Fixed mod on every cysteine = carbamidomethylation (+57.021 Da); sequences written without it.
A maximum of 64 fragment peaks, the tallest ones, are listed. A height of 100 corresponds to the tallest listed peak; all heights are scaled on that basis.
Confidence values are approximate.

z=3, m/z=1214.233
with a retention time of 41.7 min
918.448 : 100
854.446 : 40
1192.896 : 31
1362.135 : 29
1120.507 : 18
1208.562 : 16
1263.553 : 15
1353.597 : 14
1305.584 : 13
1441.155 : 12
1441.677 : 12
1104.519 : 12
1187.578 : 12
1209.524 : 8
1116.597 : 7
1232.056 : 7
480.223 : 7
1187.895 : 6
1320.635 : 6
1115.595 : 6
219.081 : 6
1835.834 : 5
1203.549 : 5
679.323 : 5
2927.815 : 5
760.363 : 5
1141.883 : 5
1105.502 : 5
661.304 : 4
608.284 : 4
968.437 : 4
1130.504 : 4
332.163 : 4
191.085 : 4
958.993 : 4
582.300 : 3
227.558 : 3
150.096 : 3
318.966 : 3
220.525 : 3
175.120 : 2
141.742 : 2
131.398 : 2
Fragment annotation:
| m/z | ion |
|---|---|
| 175.120 | y1 |
| 191.085 | a2 |
| 219.081 | b2 |
| 332.163 | b3 |
| 480.223 | y4 |
| 608.284 | y5 |
| 661.304 | b6 |
| 679.323 | y6 |
| 760.363 | b7 |
| 854.446 | y9-CH4SO |
| 918.448 | y9 |
| 1115.595 | b10 |
| 1116.597 | b10 13C |
| 1120.507 | y11 |
| 1192.896 | precursor-CH4SO³⁺ |
| 1208.562 | precursor-NH3³⁺ |
| 1263.553 | y26²⁺ |
| 1305.584 | y14 |
| 1353.597 | b27-NH3²⁺ |
| 1362.135 | b27²⁺ |
| 1441.155 | y29²⁺ |
| 1835.834 | b18 |
Matches: {"SMISNQVKNLGFGGGSEENKEEGGASDPAAAQGM[+15.9949]TR": "high"}
Modified residues: oxidation on M34
Formula: C147H238N46O58S2
Measured neutral mass: 3639.677 Da
Order not shown by the fragments: S1-M2, S4-Q6, K8-L10, G11-E18, N19-E22, G23-A25, S26-D27, P28-A30, G33-T35

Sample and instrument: Material from Homo sapiens was analysed. For digestion, trypsin was used. Fragmented by HCD.